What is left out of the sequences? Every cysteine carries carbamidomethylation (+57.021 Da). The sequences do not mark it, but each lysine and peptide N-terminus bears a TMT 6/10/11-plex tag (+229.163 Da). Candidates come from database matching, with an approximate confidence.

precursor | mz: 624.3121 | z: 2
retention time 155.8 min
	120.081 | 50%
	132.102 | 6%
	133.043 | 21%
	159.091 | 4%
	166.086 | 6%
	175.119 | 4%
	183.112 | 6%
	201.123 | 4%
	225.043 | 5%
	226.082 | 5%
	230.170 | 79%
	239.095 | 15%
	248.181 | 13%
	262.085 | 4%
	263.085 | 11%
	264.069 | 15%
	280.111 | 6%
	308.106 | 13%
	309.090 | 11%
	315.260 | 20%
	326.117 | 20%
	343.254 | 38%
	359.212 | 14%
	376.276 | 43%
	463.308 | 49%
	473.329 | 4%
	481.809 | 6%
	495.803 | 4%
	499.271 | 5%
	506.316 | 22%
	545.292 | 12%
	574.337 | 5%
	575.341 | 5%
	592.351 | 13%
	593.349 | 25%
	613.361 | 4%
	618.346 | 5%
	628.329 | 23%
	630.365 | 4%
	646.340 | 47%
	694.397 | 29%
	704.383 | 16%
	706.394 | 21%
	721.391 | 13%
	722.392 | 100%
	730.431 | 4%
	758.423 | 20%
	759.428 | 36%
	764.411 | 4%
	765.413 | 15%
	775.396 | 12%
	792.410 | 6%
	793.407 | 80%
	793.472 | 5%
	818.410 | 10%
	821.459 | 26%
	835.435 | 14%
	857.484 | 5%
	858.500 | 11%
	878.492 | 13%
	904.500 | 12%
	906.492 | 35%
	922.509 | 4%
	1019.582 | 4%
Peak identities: imm F = 120.081 | imm C(cam) = 133.043 | y1+ = 166.086 | tag ion = 230.170 | y2-H2O+ = 308.106 | a1+ = 315.260 | y2+ = 326.117 | b1+ = 343.254 | b2+ = 506.316 | b3-H2O+ = 575.341 | b3+ = 593.349 | a4+ = 694.397 | b4-H2O+ = 704.383 | b4+ = 722.392 | b5+ = 821.459 | b6-H2O+ = 904.500 | b6+ = 922.509
Suggested sequence: IYSEVTCF
Probability correct: 99%
Could also be: n/a
Formula: C54[13C]4H87N10[15N]O17S
Intensity explained: 43%
Backbone bonds with an ion: 7 of 7
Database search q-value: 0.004
Taxon: Homo sapiens
Precursor neutral mass: 1246.610 Da
Residues the ladder does not order: none

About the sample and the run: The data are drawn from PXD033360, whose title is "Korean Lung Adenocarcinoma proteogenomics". The sample is from Homo sapiens. Sample conditions: material: lung tissue; clinical group: never-smoker lung adenocarcinoma without EGFR or ALK alteration; extract: tryptic peptides, high-pH reversed-phase fraction, global proteome; fraction: 12. The sample was digested using trypsin. Run on Q Exactive, fragmented with HCD.